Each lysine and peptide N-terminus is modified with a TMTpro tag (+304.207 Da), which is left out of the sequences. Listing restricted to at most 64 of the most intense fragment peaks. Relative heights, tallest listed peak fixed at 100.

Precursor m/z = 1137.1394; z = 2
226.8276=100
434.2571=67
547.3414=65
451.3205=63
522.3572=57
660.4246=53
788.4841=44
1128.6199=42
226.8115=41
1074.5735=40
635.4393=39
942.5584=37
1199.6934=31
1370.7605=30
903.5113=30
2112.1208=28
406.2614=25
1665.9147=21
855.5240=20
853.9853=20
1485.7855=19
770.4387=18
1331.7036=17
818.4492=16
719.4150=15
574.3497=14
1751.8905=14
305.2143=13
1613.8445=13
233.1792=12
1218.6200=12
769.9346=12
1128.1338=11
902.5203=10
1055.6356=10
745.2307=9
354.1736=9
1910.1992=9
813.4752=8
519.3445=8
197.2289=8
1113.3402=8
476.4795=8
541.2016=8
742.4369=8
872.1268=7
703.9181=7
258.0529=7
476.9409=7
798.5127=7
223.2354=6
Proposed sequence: EIIQN[+0.9840]GNGSISGYLAK [probable, 95%]
Modifications: deamidation on N5; Molecular formula: C88[13C]14H167N21[15N]4O32; Monoisotopic mass: 2272.2560 Da; Intensity explained: 63%; Source protein: Putative regulator for granula-associated protein (Bd0223, Q6MR75); Residues: 89-104
Annotation:
434.2571 → b1
547.3414 → b2
451.3205 → y1
522.3572 → y2
660.4246 → b3
788.4841 → b4
1128.6199 → precursor-NH3²⁺
1074.5735 → b7
635.4393 → y3
942.5584 → y6
1199.6934 → y9
1370.7605 → y11
903.5113 → b5
406.2614 → a1
855.5240 → y5
1485.7855 → y12
1331.7036 → b10
305.2143 → tag ion
1613.8445 → y13
1218.6200 → b9
1128.1338 → precursor-H2O²⁺
1055.6356 → y7
519.3445 → a2

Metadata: Proteolysis was carried out with trypsin. MS instrument: Orbitrap Fusion Lumos.